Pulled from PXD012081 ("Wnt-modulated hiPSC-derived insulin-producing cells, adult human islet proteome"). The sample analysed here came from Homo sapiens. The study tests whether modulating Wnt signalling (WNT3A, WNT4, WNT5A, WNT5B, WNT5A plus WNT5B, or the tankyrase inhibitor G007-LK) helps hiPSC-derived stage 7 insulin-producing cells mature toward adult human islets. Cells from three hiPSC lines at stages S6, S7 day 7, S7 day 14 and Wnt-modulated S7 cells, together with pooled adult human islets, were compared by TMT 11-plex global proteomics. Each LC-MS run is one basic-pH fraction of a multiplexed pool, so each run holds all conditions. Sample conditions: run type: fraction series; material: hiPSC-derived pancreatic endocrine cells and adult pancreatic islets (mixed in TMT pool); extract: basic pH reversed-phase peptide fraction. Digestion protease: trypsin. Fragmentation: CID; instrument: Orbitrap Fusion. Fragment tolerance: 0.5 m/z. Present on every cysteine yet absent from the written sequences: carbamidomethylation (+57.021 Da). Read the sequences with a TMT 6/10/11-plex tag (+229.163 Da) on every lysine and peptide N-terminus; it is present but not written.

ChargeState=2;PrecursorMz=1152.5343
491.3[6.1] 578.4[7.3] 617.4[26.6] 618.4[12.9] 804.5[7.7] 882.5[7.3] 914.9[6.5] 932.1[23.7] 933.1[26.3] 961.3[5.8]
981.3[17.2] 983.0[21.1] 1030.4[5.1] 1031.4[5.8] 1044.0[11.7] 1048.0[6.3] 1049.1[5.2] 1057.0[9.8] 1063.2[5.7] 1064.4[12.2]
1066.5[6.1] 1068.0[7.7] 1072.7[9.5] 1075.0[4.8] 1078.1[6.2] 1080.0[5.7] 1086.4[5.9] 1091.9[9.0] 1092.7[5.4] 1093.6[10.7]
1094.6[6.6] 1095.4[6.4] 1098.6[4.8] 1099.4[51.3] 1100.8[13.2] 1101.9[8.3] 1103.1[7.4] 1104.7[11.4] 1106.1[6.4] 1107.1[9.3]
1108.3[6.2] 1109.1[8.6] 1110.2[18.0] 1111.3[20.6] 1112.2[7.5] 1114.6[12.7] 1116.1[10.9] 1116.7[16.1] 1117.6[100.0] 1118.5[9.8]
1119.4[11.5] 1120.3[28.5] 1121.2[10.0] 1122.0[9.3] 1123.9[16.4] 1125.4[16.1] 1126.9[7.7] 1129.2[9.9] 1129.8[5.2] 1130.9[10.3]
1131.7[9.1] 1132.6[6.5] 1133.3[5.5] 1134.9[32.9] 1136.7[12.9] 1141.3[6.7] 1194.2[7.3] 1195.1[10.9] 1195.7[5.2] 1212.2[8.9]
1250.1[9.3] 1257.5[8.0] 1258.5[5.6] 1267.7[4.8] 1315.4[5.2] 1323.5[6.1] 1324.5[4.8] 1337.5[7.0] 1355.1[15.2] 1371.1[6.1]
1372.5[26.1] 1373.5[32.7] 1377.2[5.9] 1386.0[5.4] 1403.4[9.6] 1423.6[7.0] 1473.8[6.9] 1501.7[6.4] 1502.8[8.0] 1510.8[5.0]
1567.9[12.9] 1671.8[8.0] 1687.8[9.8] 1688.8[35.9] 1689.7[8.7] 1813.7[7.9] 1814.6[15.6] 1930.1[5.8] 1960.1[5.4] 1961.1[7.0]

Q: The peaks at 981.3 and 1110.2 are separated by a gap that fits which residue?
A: gap=128.9; residue=glutamate (E); residue mass=129.0

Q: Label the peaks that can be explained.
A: 617.4 = y5+, 932.1 = y8+ +EAD, 1323.5 = y11+ +EFD, 1813.7 = y16+, 491.3 = b2+ +NF, 981.3 = b7+, 1110.2 = b8+ +E, 1257.5 = b9+ +F, 1372.5 = b10+ +D, 1501.7 = b11+ +E, 1030.4 = y9-NH3+, 618.4 = y5+ iso1, 1258.5 = b9+ iso1, 1324.5 = y11+ iso1

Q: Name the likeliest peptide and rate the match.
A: NFSCGSVEFDEADLESLR, 0.99

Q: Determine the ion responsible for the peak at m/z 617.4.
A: You are looking at y5+ at m/z 617.4, which corresponds to the last 5 residues (LESLR), charge 1+.